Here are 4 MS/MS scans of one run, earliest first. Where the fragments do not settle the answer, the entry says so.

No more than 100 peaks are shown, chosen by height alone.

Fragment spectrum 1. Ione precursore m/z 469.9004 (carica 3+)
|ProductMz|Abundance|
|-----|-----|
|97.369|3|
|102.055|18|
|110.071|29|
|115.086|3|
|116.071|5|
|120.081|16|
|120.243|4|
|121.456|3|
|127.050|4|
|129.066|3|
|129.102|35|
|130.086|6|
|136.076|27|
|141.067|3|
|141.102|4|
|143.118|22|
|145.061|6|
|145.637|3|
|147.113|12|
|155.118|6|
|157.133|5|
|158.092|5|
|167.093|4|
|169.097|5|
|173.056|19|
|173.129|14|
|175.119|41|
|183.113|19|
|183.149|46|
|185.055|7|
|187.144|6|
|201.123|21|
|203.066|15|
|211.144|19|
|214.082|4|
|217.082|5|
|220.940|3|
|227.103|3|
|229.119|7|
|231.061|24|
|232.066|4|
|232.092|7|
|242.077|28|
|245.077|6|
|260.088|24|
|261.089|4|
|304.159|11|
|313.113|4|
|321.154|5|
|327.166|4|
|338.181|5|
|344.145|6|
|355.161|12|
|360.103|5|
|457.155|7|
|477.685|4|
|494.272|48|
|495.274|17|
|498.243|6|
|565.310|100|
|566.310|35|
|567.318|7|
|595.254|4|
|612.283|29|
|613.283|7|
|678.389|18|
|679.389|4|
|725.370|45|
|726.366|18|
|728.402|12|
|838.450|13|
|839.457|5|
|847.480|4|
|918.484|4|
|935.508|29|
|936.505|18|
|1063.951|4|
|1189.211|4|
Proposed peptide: IDDEPILNH(cam)ER
Probability: 0.75
Not ruled out: something unlisted, probability 0.25
Fragment matches:
* 102.055 = imm. E
* 110.071 = imm. H
* 158.092 = y1-NH3
* 175.119 = y1
* 201.123 = a2
* 229.119 = b2
* 304.159 = y2
* 344.145 = b3
* 360.103 = int. DDE
* 457.155 = int. DDEP
* 498.243 = y3
* 595.254 = y4-NH3
* 612.283 = y4
* 613.283 = y4 isotope
* 725.370 = y5
* 838.450 = y6
* 839.457 = y6 isotope
* 918.484 = y7-NH3
* 935.508 = y7
* 936.505 = y7 isotope

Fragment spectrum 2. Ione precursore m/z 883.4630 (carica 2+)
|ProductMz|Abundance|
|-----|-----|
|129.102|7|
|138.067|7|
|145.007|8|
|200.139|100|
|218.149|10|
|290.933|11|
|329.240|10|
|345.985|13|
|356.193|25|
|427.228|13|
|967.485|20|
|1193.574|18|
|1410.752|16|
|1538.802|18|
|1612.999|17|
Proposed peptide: (cam)-GLQASALTHQEINQAK
Probability: 0.40
Not ruled out: something unlisted, probability 0.60
Fragment matches:
* 129.102 = y1-H2O
* 200.139 = a2
* 218.149 = y2
* 356.193 = b3
* 427.228 = b4
* 967.485 = y8
* 1193.574 = b11
* 1410.752 = y13
* 1538.802 = y14

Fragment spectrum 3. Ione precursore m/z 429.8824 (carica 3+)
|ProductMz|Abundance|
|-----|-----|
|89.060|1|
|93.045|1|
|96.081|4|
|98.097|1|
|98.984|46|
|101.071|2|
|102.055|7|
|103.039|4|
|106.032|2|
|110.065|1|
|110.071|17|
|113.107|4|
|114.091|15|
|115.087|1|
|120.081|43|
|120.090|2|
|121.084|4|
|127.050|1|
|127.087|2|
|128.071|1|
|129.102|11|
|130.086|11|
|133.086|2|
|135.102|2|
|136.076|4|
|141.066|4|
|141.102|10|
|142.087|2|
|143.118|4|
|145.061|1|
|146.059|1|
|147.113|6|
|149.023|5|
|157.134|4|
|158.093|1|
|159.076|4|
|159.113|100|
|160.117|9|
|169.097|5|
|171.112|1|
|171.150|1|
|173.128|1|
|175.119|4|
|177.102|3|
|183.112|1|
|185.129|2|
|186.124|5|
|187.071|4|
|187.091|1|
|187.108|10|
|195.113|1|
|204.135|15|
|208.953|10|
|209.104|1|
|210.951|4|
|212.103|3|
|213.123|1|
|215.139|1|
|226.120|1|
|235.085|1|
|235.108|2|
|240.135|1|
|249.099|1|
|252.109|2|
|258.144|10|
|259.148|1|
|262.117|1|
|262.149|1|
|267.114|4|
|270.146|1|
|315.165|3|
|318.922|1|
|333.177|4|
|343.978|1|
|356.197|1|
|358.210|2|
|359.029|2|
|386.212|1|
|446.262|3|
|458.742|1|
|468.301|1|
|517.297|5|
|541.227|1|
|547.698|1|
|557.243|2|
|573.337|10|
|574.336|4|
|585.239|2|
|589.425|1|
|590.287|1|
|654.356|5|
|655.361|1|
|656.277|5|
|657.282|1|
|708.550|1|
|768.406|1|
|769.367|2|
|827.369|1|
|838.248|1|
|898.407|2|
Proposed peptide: SVADFNHALE(cam)K
Probability: 0.70
Not ruled out: something unlisted, probability 0.30
Fragment matches:
* 110.071 = imm. H
* 120.081 = imm. F
* 121.084 = imm. F isotope
* 129.102 = y1-H2O
* 130.086 = y1-NH3
* 143.118 = int. VA-CO
* 147.113 = y1
* 157.134 = int. AL-CO
* 159.076 = int. AD-CO
* 159.113 = a2
* 160.117 = a2 isotope
* 169.097 = b2-H2O
* 171.112 = int. VA
* 185.129 = int. AL
* 187.071 = int. AD
* 187.108 = b2
* 209.104 = int. HA
* 240.135 = b3-H2O
* 252.109 = int. NH
* 258.144 = b3
* 259.148 = b3 isotope
* 262.117 = int. FN
* 315.165 = y2-H2O
* 333.177 = y2
* 446.262 = y3
* 517.297 = y4
* 654.356 = y5
* 655.361 = y5 isotope
* 768.406 = y6

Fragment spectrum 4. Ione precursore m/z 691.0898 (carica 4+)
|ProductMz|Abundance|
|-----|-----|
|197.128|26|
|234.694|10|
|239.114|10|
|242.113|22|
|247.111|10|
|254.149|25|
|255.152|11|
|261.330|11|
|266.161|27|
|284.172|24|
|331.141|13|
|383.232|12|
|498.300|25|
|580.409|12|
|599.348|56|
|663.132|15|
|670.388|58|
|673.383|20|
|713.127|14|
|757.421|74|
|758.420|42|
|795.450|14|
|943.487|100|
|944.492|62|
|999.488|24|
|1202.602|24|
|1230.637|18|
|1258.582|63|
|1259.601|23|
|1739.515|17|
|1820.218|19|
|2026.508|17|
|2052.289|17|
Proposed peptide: RQIFQGM(cam)DAC(cam)VPVGTTGESATLTHK
Probability: 0.15
Not ruled out: RQIFQGMD(cam)AC(cam)VPVGTTGESATLTHK, probability 0.10; (cam)-RQIFQGMDAC(cam)VPVGTTGESATLTHK, probability 0.10; something unlisted, probability 0.65
Localization is not certain.
Fragment matches for the first candidate:
* 197.128 = int. VP
* 239.114 = int. TH
* 254.149 = int. PVG
* 255.152 = int. PVG isotope
* 266.161 = y2-H2O
* 284.172 = y2
* 331.141 = int. AC(cam)V
* 498.300 = y4
* 599.348 = y5
* 670.388 = y6
* 673.383 = b5
* 757.421 = y7
* 758.420 = y7 isotope
* 943.487 = y9
* 944.492 = y9 isotope
* 1202.602 = y12

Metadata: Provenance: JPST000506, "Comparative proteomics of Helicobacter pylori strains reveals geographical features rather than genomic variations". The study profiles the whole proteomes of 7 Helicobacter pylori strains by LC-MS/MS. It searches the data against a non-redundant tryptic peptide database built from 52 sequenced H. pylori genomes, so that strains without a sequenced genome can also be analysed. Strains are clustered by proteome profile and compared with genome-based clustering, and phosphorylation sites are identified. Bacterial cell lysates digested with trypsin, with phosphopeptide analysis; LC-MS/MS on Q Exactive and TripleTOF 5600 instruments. Sample details: organism: Helicobacter pylori. Proteins were proteolysed with trypsin.